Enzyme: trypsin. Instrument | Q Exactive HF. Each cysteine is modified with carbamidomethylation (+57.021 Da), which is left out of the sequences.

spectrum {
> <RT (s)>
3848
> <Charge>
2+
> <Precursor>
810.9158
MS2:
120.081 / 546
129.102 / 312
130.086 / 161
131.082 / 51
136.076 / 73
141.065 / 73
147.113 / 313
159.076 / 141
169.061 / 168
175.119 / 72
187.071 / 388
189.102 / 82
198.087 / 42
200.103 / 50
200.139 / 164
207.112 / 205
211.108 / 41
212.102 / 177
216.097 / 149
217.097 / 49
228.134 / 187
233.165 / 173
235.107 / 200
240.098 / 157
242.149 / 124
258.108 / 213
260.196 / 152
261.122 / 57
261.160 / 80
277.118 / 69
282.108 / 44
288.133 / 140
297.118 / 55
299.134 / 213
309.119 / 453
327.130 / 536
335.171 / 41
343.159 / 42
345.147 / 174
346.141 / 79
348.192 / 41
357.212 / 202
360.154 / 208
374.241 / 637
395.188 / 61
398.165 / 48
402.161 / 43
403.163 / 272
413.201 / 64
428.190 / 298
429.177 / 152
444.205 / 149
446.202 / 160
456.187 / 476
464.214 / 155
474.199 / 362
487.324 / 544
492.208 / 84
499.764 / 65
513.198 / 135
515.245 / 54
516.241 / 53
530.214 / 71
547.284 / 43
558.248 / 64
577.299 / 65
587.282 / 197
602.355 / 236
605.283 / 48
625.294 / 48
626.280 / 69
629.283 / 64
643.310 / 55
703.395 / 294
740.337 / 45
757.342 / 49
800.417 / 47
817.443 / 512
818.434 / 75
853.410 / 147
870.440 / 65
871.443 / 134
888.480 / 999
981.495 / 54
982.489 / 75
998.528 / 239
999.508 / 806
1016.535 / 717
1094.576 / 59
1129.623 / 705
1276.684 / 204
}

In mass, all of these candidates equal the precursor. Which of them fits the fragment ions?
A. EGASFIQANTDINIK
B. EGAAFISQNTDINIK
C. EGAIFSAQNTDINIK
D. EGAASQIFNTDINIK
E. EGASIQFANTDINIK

Answer: A (EGASFIQANTDINIK). Number of matched b and y ions: 15 for A, 9 for B, 11 for C, 9 for D and 12 for E.

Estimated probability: 99%
Peaks accounted for: 147.113: y1; 260.196: y2; 374.241: y3; 487.324: y4; 602.355: y5; 703.395: y6; 817.443: y7; 888.480: y8; 1016.535: y9; 1129.623: y10; 1276.684: y11; 187.071: b2; 258.108: b3; 492.208: b5; 605.283: b6; 129.102: y1-H2O; 130.086: y1-NH3; 357.212: y3-NH3; 800.417: y7-NH3; 871.443: y8-NH3; 998.528: y9-H2O; 999.508: y9-NH3; 499.764: y9-H2O(2+); 169.061: b2-H2O; 240.098: b3-H2O; 327.130: b4-H2O; 474.199: b5-H2O; 587.282: b6-H2O; 159.076: a2; 464.214: a5; 577.299: a6; 198.087: int. NT-H2O; 200.103: int. QA; 200.139: int. IN-CO; 207.112: int. SF-CO; 216.097: int. NT; 217.097: int. SF-H2O; 228.134: int. IN; 233.165: int. FI-CO; 235.107: int. SF; 242.149: int. IQ; 261.160: int. FI; 343.159: int. DIN; 348.192: int. SFI; 402.161: int. ANTD; 120.081: imm. F